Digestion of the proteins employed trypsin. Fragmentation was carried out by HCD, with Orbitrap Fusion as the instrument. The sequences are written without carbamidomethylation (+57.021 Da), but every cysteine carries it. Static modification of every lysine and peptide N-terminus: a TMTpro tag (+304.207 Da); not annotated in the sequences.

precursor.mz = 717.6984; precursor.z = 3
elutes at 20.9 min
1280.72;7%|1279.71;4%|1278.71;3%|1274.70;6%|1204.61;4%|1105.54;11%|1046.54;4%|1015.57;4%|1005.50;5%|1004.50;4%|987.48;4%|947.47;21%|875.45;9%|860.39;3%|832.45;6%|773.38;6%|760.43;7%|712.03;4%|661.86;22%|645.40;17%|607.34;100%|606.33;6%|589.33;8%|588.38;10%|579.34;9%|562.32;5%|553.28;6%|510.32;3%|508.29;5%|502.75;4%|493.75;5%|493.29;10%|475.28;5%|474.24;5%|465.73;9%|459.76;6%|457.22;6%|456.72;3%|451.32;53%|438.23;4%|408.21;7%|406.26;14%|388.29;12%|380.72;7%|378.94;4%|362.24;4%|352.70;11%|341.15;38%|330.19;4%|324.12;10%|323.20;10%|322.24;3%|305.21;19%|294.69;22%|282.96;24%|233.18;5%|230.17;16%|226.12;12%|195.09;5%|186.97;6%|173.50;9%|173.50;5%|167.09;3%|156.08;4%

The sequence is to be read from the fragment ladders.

The neutral mass of the precursor (m/z 717.6984, 3+) is 2150.073 Da.

Reading from the C-terminal end, the y series starts at water plus a proton (19.018):
y1 451.32: +432.30 = K(+304.21)
y2 588.38: +137.06 = H
y3 645.40: +57.02 = G
y4 760.43: +115.03 = D
y5 875.45: +115.02 = D
y6 1004.50: +129.05 = E
y7 1105.54: +101.04 = T
y8 1204.61: +99.07 = V
From the final y ion to the whole peptide (MH+): 946.47 = residues left unassigned

Starting from a proton (1.007), the b series reads from the N-terminus:
b1 406.26: +405.25 = T with the terminal +304.21
b2 493.29: +87.03 = S
b3 607.34: +114.05 = N
b5 832.45: +225.11 = a mass that would fit P + Q
b6 947.47: +115.02 = D
b7 1046.54: +99.07 = V

So far the sequence reads TSN(225.11 Da)DVTEDDGHK, with masses in place of the unread parts.

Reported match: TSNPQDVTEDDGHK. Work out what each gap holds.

225.11 Da is PQ, whose residues add up to 225.111.
The whole peptide comes to 2150.074 Da, against 2150.073 measured.

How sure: very strong
Peak assignments: 451.32 (y1) | 588.38 (y2) | 294.69 (y2++) | 645.40 (y3) | 323.20 (y3++) | 760.43 (y4) | 380.72 (y4++) | 875.45 (y5) | 438.23 (y5++) | 1004.50 (y6) | 502.75 (y6++) | 1105.54 (y7) | 553.28 (y7++) | 1204.61 (y8) | 406.26 (b1) | 493.29 (b2) | 607.34 (b3) | 832.45 (b5) | 947.47 (b6) | 1046.54 (b7) | 987.48 (y6-NH3) | 493.75 (y6-H2O++) | 475.28 (b2-H2O) | 589.33 (b3-H2O) | 579.34 (a3) | 167.09 (internal GH-CO) | 195.09 (internal GH) | 226.12 (internal PQ) | 341.15 (internal PQD) | 305.21 (intact tag) | 1005.50 (y6 M+1)